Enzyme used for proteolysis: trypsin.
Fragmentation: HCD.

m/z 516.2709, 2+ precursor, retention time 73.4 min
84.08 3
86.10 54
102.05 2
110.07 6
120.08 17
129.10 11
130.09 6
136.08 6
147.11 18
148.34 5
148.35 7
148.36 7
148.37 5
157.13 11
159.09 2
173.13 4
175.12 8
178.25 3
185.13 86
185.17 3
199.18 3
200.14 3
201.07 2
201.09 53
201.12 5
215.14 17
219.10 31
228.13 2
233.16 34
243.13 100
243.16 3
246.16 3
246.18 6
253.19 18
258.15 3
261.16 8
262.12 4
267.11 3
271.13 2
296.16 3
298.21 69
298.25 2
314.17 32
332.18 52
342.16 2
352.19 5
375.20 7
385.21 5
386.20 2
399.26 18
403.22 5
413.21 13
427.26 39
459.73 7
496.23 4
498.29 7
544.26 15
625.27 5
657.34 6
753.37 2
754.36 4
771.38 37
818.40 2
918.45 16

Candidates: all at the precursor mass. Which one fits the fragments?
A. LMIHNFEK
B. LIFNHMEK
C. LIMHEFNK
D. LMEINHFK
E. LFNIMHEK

E, i.e. LFNIMHEK.

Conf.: 0.99
Peaks accounted for: 86.10 imm L/I, 771.38 y6, 233.16 a2, 147.11 y1, 120.08 imm F, 918.45 y7, 544.26 y4, 413.21 y3, 129.10 y1-H2O, 261.16 b2, 459.73 y7^2+, 375.20 b3, 657.34 y5, 130.09 y1-NH3, 110.07 imm H, 496.23 int(NIMH), 754.36 y6-NH3, 84.08 imm K-NH3, 258.15 y2-H2O, 102.05 imm E, 753.37 y6-H2O, 386.20 y6^2+